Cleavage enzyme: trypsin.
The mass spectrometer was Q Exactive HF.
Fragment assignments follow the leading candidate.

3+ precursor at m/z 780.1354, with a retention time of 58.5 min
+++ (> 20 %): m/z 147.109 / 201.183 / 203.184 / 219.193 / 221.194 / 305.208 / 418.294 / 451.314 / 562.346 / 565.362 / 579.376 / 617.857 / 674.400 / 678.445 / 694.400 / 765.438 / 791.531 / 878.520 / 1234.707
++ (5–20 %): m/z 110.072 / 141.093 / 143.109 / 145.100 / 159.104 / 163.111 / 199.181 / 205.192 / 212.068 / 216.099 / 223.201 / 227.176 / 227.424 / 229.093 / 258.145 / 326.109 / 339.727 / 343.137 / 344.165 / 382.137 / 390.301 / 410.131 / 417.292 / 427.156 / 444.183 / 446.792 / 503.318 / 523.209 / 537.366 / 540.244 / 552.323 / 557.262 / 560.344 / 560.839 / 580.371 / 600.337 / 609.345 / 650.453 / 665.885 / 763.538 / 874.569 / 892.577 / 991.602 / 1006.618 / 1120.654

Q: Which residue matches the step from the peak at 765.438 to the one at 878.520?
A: The interval measures 113.082 and matches leucine or isoleucine (L/I), residue mass 113.084.

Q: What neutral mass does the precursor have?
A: Evaluating 3 × (m/z − 1.00728) gives 2337.384 Da.

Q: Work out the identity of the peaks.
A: y1 +K[iTRAQ8plex] = 451.314, y2 +Q = 579.376, y3 +D = 694.400, y4 +A = 765.438, y5 +L = 878.520, y6 +L = 991.602, b1 +[iTRAQ8plex]-I = 418.294, b2 +F = 565.362, b3 +L = 678.445, b4 +L = 791.531, b5 +T = 892.577, b6 +N = 1006.618, b7 +N = 1120.654, b8 +N = 1234.707, y2-NH3 = 562.346, b5-H2O = 874.569, a1 = 390.301, a2 = 537.366, a3 = 650.453, a4 = 763.538, internal-LL-CO = 199.181, internal-TN = 216.099, internal-LL = 227.176, internal-NN = 229.093, internal-NNN = 343.137, internal-TNNN = 444.183

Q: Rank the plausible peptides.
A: [iTRAQ8plex]-IFLLTNNNLLLADQK[iTRAQ8plex]
How sure: almost certain

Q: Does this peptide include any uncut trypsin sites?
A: No.

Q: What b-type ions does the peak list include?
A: b1, b2, b3, b4, b5, b6, b7 and b8.